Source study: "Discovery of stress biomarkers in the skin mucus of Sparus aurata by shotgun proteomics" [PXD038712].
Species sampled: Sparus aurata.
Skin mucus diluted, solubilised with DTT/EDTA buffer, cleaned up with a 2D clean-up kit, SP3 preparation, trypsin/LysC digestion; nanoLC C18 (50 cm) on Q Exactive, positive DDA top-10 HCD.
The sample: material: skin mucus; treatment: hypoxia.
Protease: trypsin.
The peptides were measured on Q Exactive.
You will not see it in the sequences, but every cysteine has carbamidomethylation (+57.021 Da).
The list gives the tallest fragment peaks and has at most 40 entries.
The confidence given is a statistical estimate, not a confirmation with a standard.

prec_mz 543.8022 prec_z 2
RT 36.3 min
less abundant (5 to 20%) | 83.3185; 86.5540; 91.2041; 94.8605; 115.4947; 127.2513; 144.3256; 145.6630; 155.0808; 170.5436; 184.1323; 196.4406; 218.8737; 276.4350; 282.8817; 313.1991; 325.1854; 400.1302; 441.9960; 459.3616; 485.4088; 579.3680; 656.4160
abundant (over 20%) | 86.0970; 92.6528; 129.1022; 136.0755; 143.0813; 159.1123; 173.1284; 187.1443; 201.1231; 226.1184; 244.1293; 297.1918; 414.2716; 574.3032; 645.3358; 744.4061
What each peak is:
m/z 86.0970: Imm-L/I
m/z 129.1022: y1-H2O
m/z 143.0813: b2
m/z 226.1184: b3-H2O
m/z 244.1293: b3
m/z 325.1854: b4-H2O
m/z 414.2716: y4
m/z 574.3032: y5
m/z 645.3358: y6
m/z 744.4061: y7
Interpretation: AATVVACGPLK (0.99)
Elemental formula: C47H83N13O14S
Precursor error: -0.4 ppm
Bond coverage: 6 of 10
Protein: cAMP-dependent protein kinase type I-alpha regulatory subunit (PRKAR1A, A0A671UCD8)
Location: 335-345
Organism: Sparus aurata
Residues whose order the peaks leave open: G8-K11